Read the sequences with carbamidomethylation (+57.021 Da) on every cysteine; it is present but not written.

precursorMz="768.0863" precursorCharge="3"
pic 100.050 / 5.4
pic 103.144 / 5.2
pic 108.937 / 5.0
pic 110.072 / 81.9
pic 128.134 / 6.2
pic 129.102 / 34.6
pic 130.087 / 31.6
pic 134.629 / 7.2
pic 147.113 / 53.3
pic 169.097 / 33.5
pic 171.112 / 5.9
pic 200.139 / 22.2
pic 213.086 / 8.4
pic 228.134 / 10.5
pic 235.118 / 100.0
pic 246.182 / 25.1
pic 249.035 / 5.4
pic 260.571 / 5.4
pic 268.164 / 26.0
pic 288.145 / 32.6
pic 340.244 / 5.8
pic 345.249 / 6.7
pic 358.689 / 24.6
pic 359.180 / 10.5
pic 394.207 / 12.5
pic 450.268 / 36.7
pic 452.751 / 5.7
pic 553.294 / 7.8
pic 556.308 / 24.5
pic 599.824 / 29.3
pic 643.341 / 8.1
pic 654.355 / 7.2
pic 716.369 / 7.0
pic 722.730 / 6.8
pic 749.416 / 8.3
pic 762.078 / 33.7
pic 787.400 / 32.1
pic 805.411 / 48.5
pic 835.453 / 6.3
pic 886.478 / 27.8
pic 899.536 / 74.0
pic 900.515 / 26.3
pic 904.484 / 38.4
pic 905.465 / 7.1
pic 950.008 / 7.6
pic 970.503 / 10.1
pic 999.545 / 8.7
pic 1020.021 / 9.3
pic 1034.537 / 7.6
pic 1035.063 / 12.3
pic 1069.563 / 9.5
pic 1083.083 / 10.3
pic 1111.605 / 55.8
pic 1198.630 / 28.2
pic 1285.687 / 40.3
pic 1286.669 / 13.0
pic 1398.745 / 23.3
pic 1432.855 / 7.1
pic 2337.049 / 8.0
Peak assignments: imm(H) 110.072, y1-H2O+ 129.102, y1-NH3+ 130.087, y1+ 147.113, internal-PA 169.097, internal-AV 171.112, internal-PD 213.086, b2+ 235.118, y2+ 246.182, internal-PAV 268.164, b3-H2O+ 288.145, y3+ 345.249, b7-H2O++ 358.689, b8-H2O++ 394.207, y8++ 450.268, b9++ 452.751, y10++ 556.308, y11++ 599.824, y12++ 643.341, internal-P(ox)VRGEV 654.355, b7-H2O+ 716.369, y14++ 749.416, p-H2O+++ 762.078, b8-H2O+ 787.400, b8+ 805.411, y16++ 835.453, b17++ 886.478, y8+ 899.536, b9+ 904.484, b19-H2O++ 970.503, b10-H2O+ 999.545, b20-H2O++ 1020.021, b21-H2O++ 1069.563, y21++ 1083.083, y10+ 1111.605, y11+ 1198.630, y12+ 1285.687, y13+ 1398.745
Best match: HPAVVETAVISSPDP(ox)VRGEVVK
Certainty: low, 55%
Observed mass: 2301.237 Da

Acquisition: The specimen is from Homo sapiens. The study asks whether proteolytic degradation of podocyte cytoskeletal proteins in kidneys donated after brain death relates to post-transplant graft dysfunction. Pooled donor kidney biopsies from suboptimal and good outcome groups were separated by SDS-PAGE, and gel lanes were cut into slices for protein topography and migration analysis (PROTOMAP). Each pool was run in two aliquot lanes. Experimental condition: run type: fraction series; material: kidney cortex biopsy, pooled; fraction: gel slice 12. The protease here was trypsin. The mass spectrometer used for acquisition was Q Exactive HF.